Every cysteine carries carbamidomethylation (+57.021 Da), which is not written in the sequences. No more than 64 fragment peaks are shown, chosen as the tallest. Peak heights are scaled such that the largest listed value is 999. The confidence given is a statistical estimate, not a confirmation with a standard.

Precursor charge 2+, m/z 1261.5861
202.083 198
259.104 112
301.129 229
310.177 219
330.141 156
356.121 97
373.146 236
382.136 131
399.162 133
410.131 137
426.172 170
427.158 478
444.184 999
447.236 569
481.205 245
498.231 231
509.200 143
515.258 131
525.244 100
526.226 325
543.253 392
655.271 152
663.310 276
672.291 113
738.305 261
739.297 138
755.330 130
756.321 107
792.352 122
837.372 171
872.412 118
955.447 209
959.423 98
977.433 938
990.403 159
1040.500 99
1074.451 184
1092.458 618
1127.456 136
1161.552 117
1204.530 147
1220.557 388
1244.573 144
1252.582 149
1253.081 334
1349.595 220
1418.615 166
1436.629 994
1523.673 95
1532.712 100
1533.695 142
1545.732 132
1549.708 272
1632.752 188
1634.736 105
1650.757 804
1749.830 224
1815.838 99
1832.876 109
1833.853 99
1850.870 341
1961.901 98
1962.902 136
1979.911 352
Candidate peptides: {"NSGNAVETVTISEKDGQETDHYK": "99%"}
Precursor mass error: +0.3 ppm; Share of listed intensity explained: 81%; Cleavages seen: 18 of 22; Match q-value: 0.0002; Observed mass: 2521.158 Da; Termini: one end was not made by the enzyme
Ion assignments:
202.083 198 b2
259.104 112 b3
301.129 229 int. HY
310.177 219 y2
330.141 156 int. SGNA
356.121 97 b4-NH3
373.146 236 b4
382.136 131 unknown
399.162 133 unknown
410.131 137 unknown
426.172 170 b5-H2O
427.158 478 b5-NH3
444.184 999 b5
447.236 569 y3
481.205 245 unknown
498.231 231 unknown
509.200 143 unknown
515.258 131 a6
525.244 100 b6-H2O
526.226 325 b6-NH3
543.253 392 b6
655.271 152 b7-NH3
663.310 276 y5
672.291 113 b7
738.305 261 unknown
739.297 138 unknown
755.330 130 b8-H2O
756.321 107 b8-NH3
792.352 122 y6
837.372 171 unknown
872.412 118 b9
955.447 209 b10-H2O
959.423 98 y8-H2O
977.433 938 y8
990.403 159 unknown
1040.500 99 unknown
1074.451 184 y9-H2O
1092.458 618 y9
1127.456 136 unknown
1161.552 117 unknown
1204.530 147 unknown
1220.557 388 y10
1244.573 144 unknown
1252.582 149 precursor-H2O++
1253.081 334 precursor-NH3++
1349.595 220 y11
1418.615 166 y12-H2O
1436.629 994 y12
1523.673 95 unknown
1532.712 100 unknown
1533.695 142 unknown
1545.732 132 b15
1549.708 272 y13
1632.752 188 y14-H2O
1634.736 105 unknown
1650.757 804 y14
1749.830 224 y15
1815.838 99 unknown
1832.876 109 y16-H2O
1833.853 99 y16-NH3
1850.870 341 y16
1961.901 98 y17-H2O
1962.902 136 y17-NH3
1979.911 352 y17

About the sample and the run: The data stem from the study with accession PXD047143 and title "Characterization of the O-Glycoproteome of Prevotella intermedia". This one is from Prevotella intermedia ATCC 25611 = DSM 20706. Enzyme: trypsin. The mass spectrometer used for acquisition was Orbitrap Fusion Lumos.